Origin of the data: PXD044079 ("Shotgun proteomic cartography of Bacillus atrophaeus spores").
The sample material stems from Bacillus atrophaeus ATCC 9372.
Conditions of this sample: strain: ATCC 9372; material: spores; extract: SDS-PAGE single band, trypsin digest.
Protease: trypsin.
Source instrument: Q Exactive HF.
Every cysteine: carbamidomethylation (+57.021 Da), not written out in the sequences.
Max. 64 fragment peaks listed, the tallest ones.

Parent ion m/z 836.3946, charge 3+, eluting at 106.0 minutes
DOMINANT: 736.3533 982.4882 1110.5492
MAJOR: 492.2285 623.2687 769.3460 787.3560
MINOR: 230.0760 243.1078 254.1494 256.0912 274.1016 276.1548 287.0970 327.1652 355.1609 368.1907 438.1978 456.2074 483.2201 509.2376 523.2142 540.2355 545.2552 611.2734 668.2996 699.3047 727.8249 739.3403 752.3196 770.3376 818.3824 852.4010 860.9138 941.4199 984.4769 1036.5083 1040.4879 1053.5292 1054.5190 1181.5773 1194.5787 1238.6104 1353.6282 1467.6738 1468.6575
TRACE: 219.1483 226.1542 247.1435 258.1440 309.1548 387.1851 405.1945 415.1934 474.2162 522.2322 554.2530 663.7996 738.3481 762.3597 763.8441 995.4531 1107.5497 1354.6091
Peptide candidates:
  EGSVTAGNAPGVNDGAGAFVLMSEEK (very strong)
Elemental formula: C105H167N29O40S; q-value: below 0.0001; Protein match: acetyl-CoA C-acetyltransferase (BATR1942_10390, A0ABM5LYN8); Protein's organism: Bacillus atrophaeus; Precursor neutral mass: 2506.162 Da; Order not shown by the fragments: E1-S3, V4-T5, G7-A9, P10-G11, F19-V20, E25-K26
Annotation:
276.1548  y2
405.1945  y3
492.2285  y4
623.2687  y5
736.3533  y6
982.4882  y8
1053.5292  y9
1110.5492  y10
1181.5773  y11
1238.6104  y12
1353.6282  y13
1467.6738  y14
860.9138  y17++
274.1016  b3
474.2162  b5
545.2552  b6
787.3560  b9
941.4199  b11
1040.4879  b12
258.1440  y2-H2O
387.1851  y3-H2O
818.3824  y7-NH3
1036.5083  y9-NH3
852.4010  y17-NH3++
256.0912  b3-H2O
355.1609  b4-H2O
456.2074  b5-H2O
769.3460  b9-H2O
770.3376  b9-NH3
219.1483  int. FV-CO
230.0760  int. ND
243.1078  int. AGN
247.1435  int. FV
254.1494  int. PGV
287.0970  int. NDG
368.1907  int. PGVN
483.2201  int. PGVND
540.2355  int. PGVNDG